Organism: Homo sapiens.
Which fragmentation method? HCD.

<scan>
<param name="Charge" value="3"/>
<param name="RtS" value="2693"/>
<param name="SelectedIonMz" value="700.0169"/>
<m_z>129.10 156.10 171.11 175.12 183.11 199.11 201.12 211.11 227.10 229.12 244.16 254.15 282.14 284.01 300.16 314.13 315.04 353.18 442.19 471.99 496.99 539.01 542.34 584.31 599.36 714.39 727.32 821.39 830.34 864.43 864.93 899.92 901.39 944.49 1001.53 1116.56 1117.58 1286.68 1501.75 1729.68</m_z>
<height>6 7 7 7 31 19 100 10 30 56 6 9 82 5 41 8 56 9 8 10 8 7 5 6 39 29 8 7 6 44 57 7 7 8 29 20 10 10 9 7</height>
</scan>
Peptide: EVAAPESQGLDSSLDGAARPK
Est. probability: 0.99
PTMs: none | Elemental formula: C87H144N26O34 | Mass error: -2.4 ppm | Intensity explained: 75% | Source protein: Transcription factor Sp6 (SP6, Q3SY56) | Location: 193-213 | Order not fixed by the main ion series: E1-V2, P5-E6, S7-Q8, G9-L10, S12-L14, A17-R19, P20-K21
Annotated peaks:
| m/z | ion |
|---|---|
| 244.16 | y(2) |
| 542.34 | y(5) |
| 599.36 | y(6) |
| 714.39 | y(7) |
| 1001.53 | y(10) |
| 1116.56 | y(11) |
| 1286.68 | y(13) |
| 1501.75 | y(15) |
| 864.43 | y(17)++ |
| 229.12 | b(2) |
| 300.16 | b(3) |
| 129.10 | y(1)-H2O |
| 211.11 | b(2)-H2O |
| 282.14 | b(3)-H2O |
| 353.18 | b(4)-H2O |
| 201.12 | a(2) |
| 171.11 | internal VA |
| 199.11 | internal PE-CO |
| 227.10 | internal PE |
| 314.13 | internal PES |
| 442.19 | internal PESQ |
| 864.93 | y(17)++ M+1 |